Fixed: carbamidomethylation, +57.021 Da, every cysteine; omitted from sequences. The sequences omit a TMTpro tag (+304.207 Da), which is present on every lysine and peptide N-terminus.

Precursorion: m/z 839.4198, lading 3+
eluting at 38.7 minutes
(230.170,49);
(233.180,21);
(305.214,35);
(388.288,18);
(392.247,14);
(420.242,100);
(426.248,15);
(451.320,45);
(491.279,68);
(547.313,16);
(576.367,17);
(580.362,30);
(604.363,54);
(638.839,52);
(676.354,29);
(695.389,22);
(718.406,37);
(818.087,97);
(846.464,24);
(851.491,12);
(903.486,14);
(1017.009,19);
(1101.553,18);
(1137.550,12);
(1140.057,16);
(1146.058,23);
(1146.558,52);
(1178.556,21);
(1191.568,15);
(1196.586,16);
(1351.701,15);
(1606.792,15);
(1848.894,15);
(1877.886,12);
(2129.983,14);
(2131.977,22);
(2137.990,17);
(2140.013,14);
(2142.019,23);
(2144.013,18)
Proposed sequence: DAINQGM(ox)DEELERDEK
Match confidence: 0.99
Close rivals: n/a
Chemical formula: C91[13C]14H172N24[15N]4O40S; Theoretical neutral mass: 2515.2357 Da; Matched intensity: 62%; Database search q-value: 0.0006; Measured neutral mass: 2515.238 Da; Order not fixed by the main ion series: M7-D8, L11-E12
Ion assignments:
cleaved tag 305.214
a1 392.247
b1 420.242
y4++ 426.248
y1 451.320
b2 491.279
y6++ 547.313
a3 576.367
y2 580.362
b3 604.363
y8++ 676.354
y3 695.389
b4 718.406
parent-CH4SO+++ 818.087
b5 846.464
y4 851.491
b6 903.486
b8-CH4SO 1101.553
y8 1351.701
y11-CH4SO 1606.792
y13-CH4SO 1848.894

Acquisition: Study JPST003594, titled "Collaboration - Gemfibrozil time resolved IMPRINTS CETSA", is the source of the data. Species: Homo sapiens. Conditions of this sample: strain: PC3; fraction: 18. Enzyme: trypsin. Mass spectrometer Q Exactive, fragmentation HCD.